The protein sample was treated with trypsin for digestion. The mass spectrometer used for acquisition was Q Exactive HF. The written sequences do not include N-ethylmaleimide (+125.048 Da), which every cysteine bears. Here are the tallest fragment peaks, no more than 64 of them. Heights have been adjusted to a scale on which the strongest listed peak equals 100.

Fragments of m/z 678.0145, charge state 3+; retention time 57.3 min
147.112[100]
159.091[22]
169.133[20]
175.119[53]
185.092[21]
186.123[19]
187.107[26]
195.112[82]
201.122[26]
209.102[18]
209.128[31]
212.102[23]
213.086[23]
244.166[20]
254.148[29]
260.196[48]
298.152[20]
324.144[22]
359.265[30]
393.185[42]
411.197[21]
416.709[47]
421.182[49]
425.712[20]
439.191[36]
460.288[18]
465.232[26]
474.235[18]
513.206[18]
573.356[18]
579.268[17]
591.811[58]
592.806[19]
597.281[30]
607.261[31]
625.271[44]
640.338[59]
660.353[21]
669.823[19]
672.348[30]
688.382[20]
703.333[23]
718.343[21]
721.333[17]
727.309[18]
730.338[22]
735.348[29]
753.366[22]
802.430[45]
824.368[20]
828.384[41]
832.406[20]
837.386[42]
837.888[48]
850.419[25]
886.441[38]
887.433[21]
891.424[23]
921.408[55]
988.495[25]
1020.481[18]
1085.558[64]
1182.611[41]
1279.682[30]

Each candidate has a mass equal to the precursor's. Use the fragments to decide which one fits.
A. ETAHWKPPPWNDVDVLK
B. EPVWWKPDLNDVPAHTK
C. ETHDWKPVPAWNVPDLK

A, which is ETAHWKPPPWNDVDVLK. Matching b and y ions: 19 for A, 1 for B and 2 for C.

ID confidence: confident, 99%
What each peak is: 147.11 y1, 159.09 immonium W, 195.11 internal-PP, 209.10 internal-AH, 213.09 b2-H2O, 260.20 y2, 324.14 internal-HW, 359.27 y3, 411.20 a4, 416.71 b7-H2O²⁺, 421.18 b4-H2O, 425.71 b7²⁺, 439.19 b4, 465.23 b8-H2O²⁺, 474.24 b8²⁺, 513.21 internal-PWND, 573.36 y5, 591.81 y10²⁺, 607.26 b5-H2O, 625.27 b5, 640.34 y11²⁺, 688.38 y6, 721.33 b12-H2O²⁺, 730.34 b12²⁺, 735.35 b6-H2O, 753.37 b6, 802.43 y7, 828.38 b14-H2O²⁺, 832.41 b7-H2O, 837.39 b14²⁺, 837.89 b14²⁺ 13C, 850.42 b7, 988.50 y8, 1085.56 y9, 1182.61 y10